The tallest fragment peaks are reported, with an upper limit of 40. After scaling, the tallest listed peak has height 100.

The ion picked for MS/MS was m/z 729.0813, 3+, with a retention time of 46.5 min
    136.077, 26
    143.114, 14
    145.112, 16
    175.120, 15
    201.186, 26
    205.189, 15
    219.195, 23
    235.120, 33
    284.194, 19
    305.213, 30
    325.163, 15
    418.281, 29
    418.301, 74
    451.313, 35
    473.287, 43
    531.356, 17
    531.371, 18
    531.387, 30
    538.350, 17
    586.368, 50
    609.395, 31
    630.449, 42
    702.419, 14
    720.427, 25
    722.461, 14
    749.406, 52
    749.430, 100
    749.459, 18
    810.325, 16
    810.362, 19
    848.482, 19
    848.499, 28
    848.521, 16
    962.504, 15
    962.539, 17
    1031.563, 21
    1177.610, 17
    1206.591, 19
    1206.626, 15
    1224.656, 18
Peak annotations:
284.19: int(VLA)
305.21: whole tag
418.30: b(1)
451.31: y(1)
538.35: y(2)
609.40: y(3)
702.42: b(4)-H2O
720.43: b(4)
722.46: y(4)
962.54: b(6)
1031.56: b(7)-H2O
Peptide: (itraq8)-LQSSLESEVSVLASK(itraq8)
Confidence in the match: 99%
Chemical formula: C81[13C]14H165N23[15N]2O32
Intensity explained: 28%
Backbone bonds with an ion: 7 of 14
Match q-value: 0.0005
Order taken from the database: Q2-S4, L5-E6, S7-V11

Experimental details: Species of origin: Felis catus. Sample details: time: 7 days post-infection. The digestion used trypsin. Instrument of acquisition: TripleTOF 5600.